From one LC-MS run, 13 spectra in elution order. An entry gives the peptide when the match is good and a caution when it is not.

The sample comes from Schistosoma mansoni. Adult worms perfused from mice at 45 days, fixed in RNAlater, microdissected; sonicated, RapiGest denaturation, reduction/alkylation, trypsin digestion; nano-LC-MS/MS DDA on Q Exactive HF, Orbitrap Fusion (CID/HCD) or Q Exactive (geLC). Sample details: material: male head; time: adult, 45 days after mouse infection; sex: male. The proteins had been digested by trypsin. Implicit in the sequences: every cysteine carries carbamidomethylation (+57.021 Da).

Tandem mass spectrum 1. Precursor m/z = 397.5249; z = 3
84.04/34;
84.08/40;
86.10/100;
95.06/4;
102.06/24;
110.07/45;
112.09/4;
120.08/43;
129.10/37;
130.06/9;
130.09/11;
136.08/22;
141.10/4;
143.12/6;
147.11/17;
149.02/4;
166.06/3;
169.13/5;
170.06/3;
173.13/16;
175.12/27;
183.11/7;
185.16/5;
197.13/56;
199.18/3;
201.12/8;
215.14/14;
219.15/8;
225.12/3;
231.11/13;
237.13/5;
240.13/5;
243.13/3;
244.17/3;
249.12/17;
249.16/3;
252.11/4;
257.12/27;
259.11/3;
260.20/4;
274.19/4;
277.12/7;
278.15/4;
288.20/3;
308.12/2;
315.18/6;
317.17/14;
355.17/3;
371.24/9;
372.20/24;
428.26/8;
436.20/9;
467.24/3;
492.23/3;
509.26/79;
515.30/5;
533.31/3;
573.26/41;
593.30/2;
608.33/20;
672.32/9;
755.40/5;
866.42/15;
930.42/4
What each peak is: y1 +R (175.12), y3 +NM(ox) (436.20), y4 +H (573.26), y5 +V (672.32), b2 +EI (243.13), y3-CH4SO (372.20), y4-CH4SO (509.26), y5-CH4SO (608.33), y6-CH4SO (755.40), y7-H2O (930.42), b2-H2O (225.12), a1 (102.06), a2 (215.14), imm E-H2O (84.04), imm L/I (86.10), imm H (110.07), imm R-NH3 (112.09), imm F (120.08)
Possible peptides:
1) EIEFVHNM(ox)R, 99%
Formula: C51H79N15O16S
Bond coverage: 5 of 8

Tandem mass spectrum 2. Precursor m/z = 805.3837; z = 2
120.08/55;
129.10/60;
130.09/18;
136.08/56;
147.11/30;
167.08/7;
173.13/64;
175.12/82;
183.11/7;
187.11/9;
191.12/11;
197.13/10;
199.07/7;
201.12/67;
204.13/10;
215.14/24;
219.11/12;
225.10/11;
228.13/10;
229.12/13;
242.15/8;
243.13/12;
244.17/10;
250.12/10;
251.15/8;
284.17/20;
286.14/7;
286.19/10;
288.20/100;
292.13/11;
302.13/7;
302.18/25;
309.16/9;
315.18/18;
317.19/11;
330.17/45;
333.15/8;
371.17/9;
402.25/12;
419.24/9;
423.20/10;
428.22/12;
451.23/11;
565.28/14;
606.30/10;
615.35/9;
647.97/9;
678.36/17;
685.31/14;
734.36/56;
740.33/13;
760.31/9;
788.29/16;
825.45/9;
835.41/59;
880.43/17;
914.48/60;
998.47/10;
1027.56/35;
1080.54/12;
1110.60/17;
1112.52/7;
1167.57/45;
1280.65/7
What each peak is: y1 +R (175.12), y3 +LN (402.25), y6 +GGV (615.35), y9 +GNQ (914.48), y10 +I (1027.56), y11-CH4SO (1110.60), imm Y (136.08)
Possible peptides:
1) SGYQM(ox)IGNQGGVLNR, 90%
Formula: C66H108N22O23S
Bond coverage: 5 of 14
Probable co-eluting peptide: SIEISSLSDLHSHGK (2+, m/z 805.41): y1 (147.11), b2 (201.12), y2 (204.13), b3 (330.17), y4 (428.22), y5 (565.28), y8 (880.43), y10 (1080.54), y11 (1167.57)

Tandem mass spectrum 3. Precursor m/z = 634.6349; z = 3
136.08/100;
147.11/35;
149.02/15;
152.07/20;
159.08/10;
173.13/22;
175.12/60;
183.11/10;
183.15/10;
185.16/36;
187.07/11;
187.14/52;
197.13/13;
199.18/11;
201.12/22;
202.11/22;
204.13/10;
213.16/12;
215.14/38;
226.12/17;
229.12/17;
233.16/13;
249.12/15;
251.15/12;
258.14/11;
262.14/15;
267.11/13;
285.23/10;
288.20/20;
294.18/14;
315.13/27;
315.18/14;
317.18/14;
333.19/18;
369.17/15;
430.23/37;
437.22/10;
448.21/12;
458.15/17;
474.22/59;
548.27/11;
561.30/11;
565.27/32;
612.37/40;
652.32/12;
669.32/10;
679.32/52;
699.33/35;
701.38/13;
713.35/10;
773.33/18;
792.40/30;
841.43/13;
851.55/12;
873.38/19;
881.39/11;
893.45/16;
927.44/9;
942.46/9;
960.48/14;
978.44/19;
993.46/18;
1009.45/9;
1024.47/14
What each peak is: y1 +R (175.12), y3 +FD (437.22), y4 +Q (565.27), y5 +N (679.32), y6 +L (792.40), y7 +T (893.45), b6²⁺ (369.17), b9 +SNA (1009.45), b12²⁺ +TLN (669.32)
Possible peptides:
1) WSHPTQSNATLNQFDR, 90%
Formula: C82H120N26O27
Bond coverage: 7 of 15

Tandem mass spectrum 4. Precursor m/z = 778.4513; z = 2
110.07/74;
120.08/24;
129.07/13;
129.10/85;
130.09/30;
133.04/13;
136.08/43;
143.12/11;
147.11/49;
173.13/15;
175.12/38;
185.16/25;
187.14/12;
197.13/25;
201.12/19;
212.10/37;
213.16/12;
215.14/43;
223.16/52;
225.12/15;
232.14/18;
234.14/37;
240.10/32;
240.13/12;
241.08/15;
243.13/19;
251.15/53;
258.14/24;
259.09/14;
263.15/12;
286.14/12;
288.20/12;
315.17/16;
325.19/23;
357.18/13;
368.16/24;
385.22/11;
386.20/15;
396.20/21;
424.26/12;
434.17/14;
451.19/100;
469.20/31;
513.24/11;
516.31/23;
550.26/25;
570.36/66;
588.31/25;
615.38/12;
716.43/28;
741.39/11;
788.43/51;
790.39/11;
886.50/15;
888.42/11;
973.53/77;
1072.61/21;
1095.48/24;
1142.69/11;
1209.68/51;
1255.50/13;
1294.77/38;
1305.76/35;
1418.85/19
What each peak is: y1 +K (147.11), y2 +S (234.14), y11 (1142.69), y12 +Y (1305.76), y13 +L (1418.85), b2 +HL (251.15), b11 (1209.68), y1-H2O (129.10), y1-NH3 (130.09), b3-H2O (396.20), a2 (223.16), internal GLS-H2O (240.13), internal GLS (258.14), imm H (110.07), imm Y (136.08)
Possible peptides:
1) HLYIRPTGLTGLSK, 90%
Formula: C71H118N20O19
Bond coverage: 6 of 13

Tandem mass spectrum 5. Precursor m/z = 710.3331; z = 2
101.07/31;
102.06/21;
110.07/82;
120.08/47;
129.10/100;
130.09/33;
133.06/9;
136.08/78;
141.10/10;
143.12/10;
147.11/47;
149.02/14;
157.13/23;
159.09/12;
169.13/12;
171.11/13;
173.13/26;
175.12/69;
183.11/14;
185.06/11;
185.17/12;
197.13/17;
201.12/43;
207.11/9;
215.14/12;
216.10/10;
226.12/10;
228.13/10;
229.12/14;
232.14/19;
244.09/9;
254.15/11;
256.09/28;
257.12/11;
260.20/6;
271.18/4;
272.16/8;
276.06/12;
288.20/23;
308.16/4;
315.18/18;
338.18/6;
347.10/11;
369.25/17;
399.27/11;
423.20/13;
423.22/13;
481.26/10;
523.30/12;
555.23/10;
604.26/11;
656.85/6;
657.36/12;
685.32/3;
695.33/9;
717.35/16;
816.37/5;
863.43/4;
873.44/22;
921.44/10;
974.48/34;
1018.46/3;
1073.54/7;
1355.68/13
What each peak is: y1 +R (175.12), y2 +G (232.14), y7 (717.35), y9 +GV (873.44), y10 +T (974.48), b2 +DC (276.06), b3 +A (347.10), imm E (102.06)
Possible peptides:
1) DCAVTGVIGAEDGR, 99%
Formula: C56H94N18O23S
Bond coverage: 7 of 13

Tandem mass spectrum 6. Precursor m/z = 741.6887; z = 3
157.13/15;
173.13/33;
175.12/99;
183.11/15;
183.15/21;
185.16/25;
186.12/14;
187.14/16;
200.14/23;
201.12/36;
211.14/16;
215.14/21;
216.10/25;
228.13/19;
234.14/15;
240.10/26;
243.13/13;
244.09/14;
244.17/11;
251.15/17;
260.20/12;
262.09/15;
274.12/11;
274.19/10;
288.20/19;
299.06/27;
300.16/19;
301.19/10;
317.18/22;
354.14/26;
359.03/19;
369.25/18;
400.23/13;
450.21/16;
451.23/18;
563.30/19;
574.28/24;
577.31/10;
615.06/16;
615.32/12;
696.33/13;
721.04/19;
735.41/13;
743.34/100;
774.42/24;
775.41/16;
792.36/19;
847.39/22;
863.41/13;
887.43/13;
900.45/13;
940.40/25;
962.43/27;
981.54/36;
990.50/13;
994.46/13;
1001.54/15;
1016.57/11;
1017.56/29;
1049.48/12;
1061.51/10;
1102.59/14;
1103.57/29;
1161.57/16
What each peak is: y1 +R (175.12), y6 (774.42), y8 +NI (1001.54), y9 +T (1102.59), y3-H2O (400.23), b2-NH3 (240.10), b3-NH3 (354.14), b6-H2O (696.33), b8-H2O (940.40)
Possible peptides:
1) QQNLTEEDYTNINEIKDR, 60%

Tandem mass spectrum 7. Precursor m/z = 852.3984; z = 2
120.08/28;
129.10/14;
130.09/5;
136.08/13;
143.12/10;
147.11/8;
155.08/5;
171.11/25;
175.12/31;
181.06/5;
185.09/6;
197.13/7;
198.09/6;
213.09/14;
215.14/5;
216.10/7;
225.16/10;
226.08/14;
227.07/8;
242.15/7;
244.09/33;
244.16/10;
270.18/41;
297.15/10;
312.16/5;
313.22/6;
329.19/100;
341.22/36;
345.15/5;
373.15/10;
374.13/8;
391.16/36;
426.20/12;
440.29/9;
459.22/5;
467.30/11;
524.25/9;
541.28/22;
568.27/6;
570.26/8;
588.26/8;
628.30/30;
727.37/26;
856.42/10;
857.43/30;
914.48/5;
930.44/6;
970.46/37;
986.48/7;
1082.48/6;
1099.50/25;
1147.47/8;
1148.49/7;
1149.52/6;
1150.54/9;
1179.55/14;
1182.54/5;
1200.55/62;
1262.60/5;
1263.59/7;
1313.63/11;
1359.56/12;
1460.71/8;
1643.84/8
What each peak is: y1 +R (175.12), y3 +GP (329.19), y5 +PD (541.28), y6 +S (628.30), y7 +V (727.37), y8 +E (856.42), y9 +N (970.46), y10 +E (1099.50), y11 +T (1200.55), y12 +L (1313.63), b2 +QD (244.09), b3 +F (391.16), y3-NH3 (312.16), y5-NH3 (524.25), y10-NH3 (1082.48), y11-H2O (1182.54), b2-H2O (226.08), b2-NH3 (227.07), b3-H2O (373.15), b3-NH3 (374.13), b5-NH3 (588.26), a2 (216.10), internal GP (155.08), internal SP (185.09), internal LT-H2O (197.13), internal PD (213.09), internal LT (215.14), imm F (120.08)
Possible peptides:
1) QDFLTENEVSPDGPR, 99%
Formula: C72H110N20O28
Bond coverage: 11 of 14
Probable co-eluting peptide: AVVAVIYEPAQESTPK (2+, m/z 851.46): y1 (147.11), b2 (171.11), y2 (244.16), b3 (270.18), b4 (341.22), b5 (440.29), y8 (857.43), y9 (986.48)

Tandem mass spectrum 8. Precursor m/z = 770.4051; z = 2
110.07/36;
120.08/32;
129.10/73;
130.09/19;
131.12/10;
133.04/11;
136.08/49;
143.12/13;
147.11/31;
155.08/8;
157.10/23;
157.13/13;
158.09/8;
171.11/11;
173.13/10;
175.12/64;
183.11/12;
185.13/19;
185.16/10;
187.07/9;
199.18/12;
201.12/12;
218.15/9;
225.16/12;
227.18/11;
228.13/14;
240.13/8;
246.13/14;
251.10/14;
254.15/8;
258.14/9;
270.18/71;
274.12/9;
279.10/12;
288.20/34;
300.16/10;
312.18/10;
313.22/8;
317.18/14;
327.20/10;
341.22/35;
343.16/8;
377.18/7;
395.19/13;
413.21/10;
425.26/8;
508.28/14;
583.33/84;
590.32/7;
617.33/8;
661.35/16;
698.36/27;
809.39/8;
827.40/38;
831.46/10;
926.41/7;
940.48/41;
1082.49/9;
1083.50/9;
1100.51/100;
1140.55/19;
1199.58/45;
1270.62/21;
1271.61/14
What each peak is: y1 +R (175.12), y2 +H (312.18), y3 +L (425.26), y5 +GT (583.33), y6 +D (698.36), y7 +E (827.40), y8 +L (940.48), y9 +C (1100.51), y10 +V (1199.58), y11 +A (1270.62), b2 +GV (157.10), b3 +I (270.18), b4 +A (341.22), y1-NH3 (158.09), y7-H2O (809.39), y9-NH3 (1083.50), a2 (129.10), a4 (313.22), internal AV-CO (143.12), internal IA-CO (157.13), internal AV (171.11), internal IA (185.13), internal CL-CO (246.13), internal CL (274.12), imm H (110.07), imm C(cam) (133.04)
Possible peptides:
1) GVIAVCLEDGTLHR, 90%
Formula: C65H110N20O21S
Bond coverage: 11 of 13

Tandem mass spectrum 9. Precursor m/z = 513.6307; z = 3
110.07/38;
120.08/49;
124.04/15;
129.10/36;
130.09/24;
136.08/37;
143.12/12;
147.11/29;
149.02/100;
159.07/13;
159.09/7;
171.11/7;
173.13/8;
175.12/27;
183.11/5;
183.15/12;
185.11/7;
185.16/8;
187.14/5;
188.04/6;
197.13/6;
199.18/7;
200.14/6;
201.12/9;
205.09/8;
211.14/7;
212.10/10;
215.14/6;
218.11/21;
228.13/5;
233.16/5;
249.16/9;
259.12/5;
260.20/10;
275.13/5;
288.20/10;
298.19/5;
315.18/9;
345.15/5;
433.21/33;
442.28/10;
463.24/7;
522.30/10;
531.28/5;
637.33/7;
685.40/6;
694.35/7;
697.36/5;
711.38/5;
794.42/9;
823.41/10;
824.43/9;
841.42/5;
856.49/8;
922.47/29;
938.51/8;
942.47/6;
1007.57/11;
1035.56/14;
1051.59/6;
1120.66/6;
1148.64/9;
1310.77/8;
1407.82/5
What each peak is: y1 +K (147.11), y2 +I (260.20), y3²⁺ +L (187.14), y11 (1310.77), y12 +P (1407.82), y1-H2O (129.10), y1-NH3 (130.09)
Possible peptides:
1) MPNITRPDQLLIK, 85%
Formula: C68H119N19O19S
Bond coverage: 5 of 12

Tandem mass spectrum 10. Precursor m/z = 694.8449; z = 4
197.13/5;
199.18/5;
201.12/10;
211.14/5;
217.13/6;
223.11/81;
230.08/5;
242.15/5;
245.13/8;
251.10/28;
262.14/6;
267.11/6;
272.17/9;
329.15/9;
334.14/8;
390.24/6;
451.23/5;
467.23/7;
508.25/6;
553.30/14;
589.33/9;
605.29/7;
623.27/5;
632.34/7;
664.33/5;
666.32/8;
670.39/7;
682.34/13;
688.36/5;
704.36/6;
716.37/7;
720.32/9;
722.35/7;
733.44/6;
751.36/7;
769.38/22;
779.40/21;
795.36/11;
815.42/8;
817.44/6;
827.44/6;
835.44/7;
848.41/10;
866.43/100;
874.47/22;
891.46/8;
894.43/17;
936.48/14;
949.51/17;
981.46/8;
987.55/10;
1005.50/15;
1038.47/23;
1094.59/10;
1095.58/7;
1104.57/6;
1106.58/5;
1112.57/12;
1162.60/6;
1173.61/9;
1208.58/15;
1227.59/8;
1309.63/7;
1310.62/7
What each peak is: y2 +DK (262.14), y3 +K (390.24), y4 +Y (553.30), y5 +E (682.34), y6 +S (769.38), y7 +P (866.43), y8 +D (981.46), y9 +G (1038.47), y11 +GL (1208.58), y12 +T (1309.63), b2 +SY (251.10), b9²⁺ (508.25), y5-H2O (664.33), y6-H2O (751.36), y7-H2O (848.41), a2 (223.11), internal SI (201.12), internal PI (211.14), internal ND (230.08), internal HE (267.11), internal VND (329.15), internal SIHE (467.23), internal PSEYK (605.29), internal PSEYKD (720.32)
Possible peptides:
1) SYVNDVSIHEPILTGLGDPSEYKDK, 99%
Formula: C123H190N30O43
Bond coverage: 12 of 24

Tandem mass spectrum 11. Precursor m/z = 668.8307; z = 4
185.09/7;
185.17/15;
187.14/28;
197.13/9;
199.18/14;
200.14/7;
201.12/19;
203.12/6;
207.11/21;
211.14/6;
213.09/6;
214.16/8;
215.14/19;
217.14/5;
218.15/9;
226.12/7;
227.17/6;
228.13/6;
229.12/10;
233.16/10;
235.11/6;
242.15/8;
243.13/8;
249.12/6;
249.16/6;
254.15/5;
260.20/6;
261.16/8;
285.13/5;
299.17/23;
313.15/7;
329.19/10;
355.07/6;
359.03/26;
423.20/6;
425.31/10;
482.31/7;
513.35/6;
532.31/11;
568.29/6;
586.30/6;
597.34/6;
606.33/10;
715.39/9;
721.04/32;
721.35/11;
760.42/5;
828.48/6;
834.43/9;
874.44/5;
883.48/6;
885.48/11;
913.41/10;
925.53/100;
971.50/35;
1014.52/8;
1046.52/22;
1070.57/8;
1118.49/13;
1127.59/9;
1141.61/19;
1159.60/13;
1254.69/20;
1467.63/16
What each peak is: y2 +AK (218.15), y8 (883.48), y9 +Y (1046.52), y10 +I (1159.60), b2 +IF (261.16), b4²⁺ +HS (243.13), b5 +T (586.30), b8 +PDD (913.41), y2-H2O (200.14), y2-NH3 (201.12), y10-H2O (1141.61), y11-H2O (1254.69), b5-H2O (568.29), a2 (233.16)
Possible peptides:
1) IFHSTPDDLDMQIIYDVSHNIAK, 90%
Formula: C119H182N30O38S
Bond coverage: 8 of 22

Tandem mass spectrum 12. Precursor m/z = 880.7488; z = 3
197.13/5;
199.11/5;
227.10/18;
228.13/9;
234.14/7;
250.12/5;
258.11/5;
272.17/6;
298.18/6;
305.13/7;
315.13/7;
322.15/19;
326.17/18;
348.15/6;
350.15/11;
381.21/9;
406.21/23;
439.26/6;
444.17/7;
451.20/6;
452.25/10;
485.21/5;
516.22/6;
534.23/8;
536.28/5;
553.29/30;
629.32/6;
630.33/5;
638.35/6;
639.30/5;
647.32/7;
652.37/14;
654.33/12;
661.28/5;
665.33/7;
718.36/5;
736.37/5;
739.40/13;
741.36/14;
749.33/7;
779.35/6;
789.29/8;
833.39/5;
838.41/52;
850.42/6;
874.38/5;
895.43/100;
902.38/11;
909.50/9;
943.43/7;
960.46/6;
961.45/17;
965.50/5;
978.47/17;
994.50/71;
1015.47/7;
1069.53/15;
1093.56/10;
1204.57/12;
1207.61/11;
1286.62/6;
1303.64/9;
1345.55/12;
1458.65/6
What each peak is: y2 +SK (234.14), y3 +F (381.21), y4 +A (452.25), y6 +SV (638.35), y7 +T (739.40), y9 +GI (909.50), y10 +C (1069.53), b3 +ADQ (315.13), b4 +E (444.17), b12 (1345.55), b13 +I (1458.65), b8-H2O (874.38)
Possible peptides:
1) ADQEIGMFSHDNIICGITSVAFSK, 90%
Formula: C114H178N30O38S2
Bond coverage: 11 of 23

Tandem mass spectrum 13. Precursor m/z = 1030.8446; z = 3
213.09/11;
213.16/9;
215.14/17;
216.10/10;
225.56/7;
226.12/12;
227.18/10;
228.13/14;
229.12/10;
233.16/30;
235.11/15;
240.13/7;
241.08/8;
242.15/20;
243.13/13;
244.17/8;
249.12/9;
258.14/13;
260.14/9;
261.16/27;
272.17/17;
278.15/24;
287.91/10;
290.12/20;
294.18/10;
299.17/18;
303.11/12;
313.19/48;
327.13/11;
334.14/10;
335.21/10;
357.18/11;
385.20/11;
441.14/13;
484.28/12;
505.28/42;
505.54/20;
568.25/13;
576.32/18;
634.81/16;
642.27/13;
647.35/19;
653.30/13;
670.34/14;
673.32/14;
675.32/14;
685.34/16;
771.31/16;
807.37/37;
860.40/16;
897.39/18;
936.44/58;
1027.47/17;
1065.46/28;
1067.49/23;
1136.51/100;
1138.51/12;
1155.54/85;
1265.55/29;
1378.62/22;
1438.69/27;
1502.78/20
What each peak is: y2 +MK (278.15), y4 +NL (505.28), y5 +A (576.32), y6 +A (647.35), y7 +C (807.37), y8 +E (936.44), y9 +E (1065.46), y10 +A (1136.51), y11 +E (1265.55), y12 +L (1378.62), b3 +ALQ (313.19), b11 (1155.54), y2-H2O (260.14), b11-NH3 (1138.51), internal LE-CO (215.14), internal NL (228.13), internal LF-CO (233.16), internal SGI-H2O (240.13), internal LQ (242.15), internal LE (243.13), internal SGI (258.14), internal LF (261.16), internal ANL (299.17), internal CAA (303.11), internal LQD (357.18)
Possible peptides:
1) ALQLQDNNNSGIALFILEAEECAANLMK, 90%
Formula: C132H216N36O45S2
Bond coverage: 12 of 27